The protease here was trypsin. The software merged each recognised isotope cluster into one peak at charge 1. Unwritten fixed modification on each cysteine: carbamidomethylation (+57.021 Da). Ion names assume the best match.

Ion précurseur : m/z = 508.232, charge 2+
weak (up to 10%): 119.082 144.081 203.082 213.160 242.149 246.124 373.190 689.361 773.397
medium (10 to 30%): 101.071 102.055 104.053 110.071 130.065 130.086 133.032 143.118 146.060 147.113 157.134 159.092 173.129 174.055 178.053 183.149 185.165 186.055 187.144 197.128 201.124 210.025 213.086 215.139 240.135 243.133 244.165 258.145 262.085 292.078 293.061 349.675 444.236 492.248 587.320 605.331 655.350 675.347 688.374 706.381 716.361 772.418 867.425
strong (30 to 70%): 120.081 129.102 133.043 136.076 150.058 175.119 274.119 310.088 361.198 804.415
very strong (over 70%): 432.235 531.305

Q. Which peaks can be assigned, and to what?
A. 120.081: immonium F, 133.043: immonium C(cam), 310.088: y2, 150.058: y1, 104.053: immonium M, 605.331: b5, 102.055: immonium E, 688.374: b6-H2O, 706.381: b6, 587.320: b5-H2O, 292.078: y2-H2O, 492.248: b4, 240.135: b2-H2O, 258.145: b2, 689.361: b6-NH3

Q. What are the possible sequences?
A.
1. KEFSLTCM, secure, 99%